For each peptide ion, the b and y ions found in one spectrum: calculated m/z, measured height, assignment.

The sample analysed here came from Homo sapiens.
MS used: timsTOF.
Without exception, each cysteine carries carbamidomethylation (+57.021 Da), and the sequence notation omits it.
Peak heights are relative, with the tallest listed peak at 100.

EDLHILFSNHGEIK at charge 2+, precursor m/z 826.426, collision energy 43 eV
245.077 : 16 (b2+);
260.197 : 15 (y2+);
389.239 : 30 (y3+);
446.261 : 16 (y4+);
495.220 : 100 (b4+);
583.320 : 29 (y5+);
608.304 : 43 (b5+);
697.363 : 21 (y6+);
721.388 : 31 (b6+);
784.395 : 29 (y7+);
868.456 : 6 (b7+);
931.463 : 35 (y8+);
1044.547 : 18 (y9+);
1157.631 : 17 (y10+);
1206.590 : 16 (b10+)

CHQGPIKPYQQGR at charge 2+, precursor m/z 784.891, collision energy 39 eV
298.097 : 89 (b2+);
360.199 : 74 (y3+);
426.155 : 100 (b3+);
483.177 : 72 (b4+);
693.314 : 35 (b6+);
748.374 : 22 (y6+);
821.409 : 71 (b7+);
876.469 : 39 (y7+);
1086.605 : 81 (y9+);
1143.627 : 37 (y10+)

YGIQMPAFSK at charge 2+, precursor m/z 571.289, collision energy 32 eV
334.176 : 44 (b3+);
381.213 : 100 (y3+);
452.250 : 80 (y4+);
462.235 : 54 (b4+);
549.303 : 81 (y5+);
593.275 : 38 (b5+);
680.344 : 72 (y6+);
808.402 : 73 (y7+);
921.486 : 29 (y8+);
978.508 : 46 (y9+)

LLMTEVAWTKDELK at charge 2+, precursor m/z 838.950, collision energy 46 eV
260.197 : 66 (y2+);
389.239 : 70 (y3+);
459.264 : 68 (b4+);
504.266 : 49 (y4+);
588.306 : 27 (b5+);
632.361 : 47 (y5+);
687.375 : 69 (b6+);
733.409 : 100 (y6+);
758.412 : 56 (b7+);
919.488 : 47 (y7+);
990.525 : 38 (y8+);
1089.594 : 22 (y9+);
1218.636 : 24 (y10+);
1319.684 : 56 (y11+);
1450.725 : 14 (y12+)